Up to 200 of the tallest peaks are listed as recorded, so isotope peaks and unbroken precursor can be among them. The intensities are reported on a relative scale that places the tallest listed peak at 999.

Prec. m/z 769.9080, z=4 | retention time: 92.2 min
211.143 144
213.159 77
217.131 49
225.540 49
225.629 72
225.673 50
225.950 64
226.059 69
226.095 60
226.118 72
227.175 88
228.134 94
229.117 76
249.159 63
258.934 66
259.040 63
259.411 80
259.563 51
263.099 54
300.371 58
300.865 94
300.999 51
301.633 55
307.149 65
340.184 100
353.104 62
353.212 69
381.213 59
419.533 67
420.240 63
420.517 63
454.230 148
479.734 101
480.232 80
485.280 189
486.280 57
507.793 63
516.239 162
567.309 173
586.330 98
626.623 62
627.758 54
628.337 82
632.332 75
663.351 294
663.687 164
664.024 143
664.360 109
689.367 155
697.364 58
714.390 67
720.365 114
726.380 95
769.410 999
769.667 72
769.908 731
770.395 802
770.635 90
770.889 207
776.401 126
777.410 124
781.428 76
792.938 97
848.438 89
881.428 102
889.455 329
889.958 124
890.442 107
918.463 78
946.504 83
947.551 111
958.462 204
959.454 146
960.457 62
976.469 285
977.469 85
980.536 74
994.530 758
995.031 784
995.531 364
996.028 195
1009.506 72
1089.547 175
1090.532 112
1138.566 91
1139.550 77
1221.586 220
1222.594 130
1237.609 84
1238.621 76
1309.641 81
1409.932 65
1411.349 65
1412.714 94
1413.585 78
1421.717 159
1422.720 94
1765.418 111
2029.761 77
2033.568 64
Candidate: SKGDQPLYSIPIENILAVEKLEEESFK
Assignment confidence: 0.90
Monoisotopic mass: 3075.6016 Da; Precursor mass error: +0.4 ppm; Intensity explained: 47%; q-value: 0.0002; Taxon: Homo sapiens; Neutral mass: 3075.603 Da
Fragment matches: 381.21 -> y3 +SFK | 881.43 -> y7 | 1009.51 -> y8 +K | 1138.57 -> y9 +E | 1237.61 -> y10 +V | 1421.72 -> y12 +LA | 994.53 -> y17²⁺ | 663.35 -> y17³⁺ | 516.24 -> b5 | 307.15 -> b6²⁺ +P | 726.38 -> b7 +L | 889.46 -> b8 +Y | 976.47 -> b9 +S | 1089.55 -> b10 +I | 958.46 -> b9-H2O | 959.45 -> b9-NH3 | 479.73 -> b9-H2O²⁺ | 769.91 -> precursor⁴⁺ | 340.18 -> internal PIE | 454.23 -> internal DQPL | 567.31 -> internal PIENI | 480.23 -> b9-H2O²⁺ iso1 | 663.69 -> y17³⁺ iso1 | 664.02 -> y17³⁺ iso2 | 664.36 -> y17³⁺ iso3 | 960.46 -> b9-NH3 iso1 | 977.47 -> b9 iso1 | 995.03 -> y17²⁺ iso1 | 995.53 -> y17²⁺ iso2 | 996.03 -> y17²⁺ iso3 | 1238.62 -> y10 iso1 | 1422.72 -> y12 iso1

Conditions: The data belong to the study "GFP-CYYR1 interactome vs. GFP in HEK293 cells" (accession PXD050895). This sample is of Homo sapiens origin. Recorded for this sample: strain: HEK293; material: cell lysate; extract: GFP-Trap affinity pull-down. Protease for the digest: trypsin. Which instrument and fragmentation? Q Exactive HF-X and HCD.